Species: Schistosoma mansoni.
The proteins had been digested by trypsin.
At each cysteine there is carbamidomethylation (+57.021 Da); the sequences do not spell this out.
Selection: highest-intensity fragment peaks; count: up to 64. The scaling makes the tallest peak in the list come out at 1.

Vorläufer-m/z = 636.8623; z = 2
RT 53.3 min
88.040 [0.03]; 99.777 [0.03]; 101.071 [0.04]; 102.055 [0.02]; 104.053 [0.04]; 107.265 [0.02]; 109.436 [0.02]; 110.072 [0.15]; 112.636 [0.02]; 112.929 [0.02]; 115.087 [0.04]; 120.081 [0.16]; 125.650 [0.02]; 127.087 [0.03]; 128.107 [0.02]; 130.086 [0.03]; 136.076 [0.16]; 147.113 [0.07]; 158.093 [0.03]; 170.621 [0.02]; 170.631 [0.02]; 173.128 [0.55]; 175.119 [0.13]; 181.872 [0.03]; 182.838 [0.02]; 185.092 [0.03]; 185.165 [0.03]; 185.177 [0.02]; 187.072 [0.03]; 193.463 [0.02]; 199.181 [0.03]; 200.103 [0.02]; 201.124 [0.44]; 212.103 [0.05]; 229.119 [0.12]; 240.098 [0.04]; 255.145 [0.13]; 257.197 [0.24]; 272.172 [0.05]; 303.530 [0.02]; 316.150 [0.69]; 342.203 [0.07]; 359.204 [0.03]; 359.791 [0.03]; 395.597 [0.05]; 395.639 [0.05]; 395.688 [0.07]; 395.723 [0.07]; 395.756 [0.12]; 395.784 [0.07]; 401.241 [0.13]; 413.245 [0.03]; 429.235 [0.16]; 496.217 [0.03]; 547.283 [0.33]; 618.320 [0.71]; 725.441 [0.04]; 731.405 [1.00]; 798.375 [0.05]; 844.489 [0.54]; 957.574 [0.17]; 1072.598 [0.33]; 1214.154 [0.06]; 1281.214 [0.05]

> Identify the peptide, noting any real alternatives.
SIDIILASTSPR
Probability: 99%

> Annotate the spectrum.
| m/z | ion |
|---|---|
| 175.119 | y1 |
| 272.172 | y2 |
| 359.204 | y3 |
| 547.283 | y5 |
| 618.320 | y6 |
| 731.405 | y7 |
| 844.489 | y8 |
| 957.574 | y9 |
| 1072.598 | y10 |
| 201.124 | b2 |
| 316.150 | b3 |
| 429.235 | b4 |
| 158.093 | y1-17 |
| 255.145 | y2-17 |
| 173.128 | a2 |
| 401.241 | a4 |
| 185.092 | internal SP |
| 229.119 | internal ID |
| 342.203 | internal IDI |
| 88.040 | imm D |

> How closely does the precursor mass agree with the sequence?
A theoretical m/z of 636.8615 puts the error at +1.2 ppm.

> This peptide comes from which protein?
Putative maf protein (A0A3Q0KGM9), residues 29 to 40 (other genes whose proteins hold it: 2).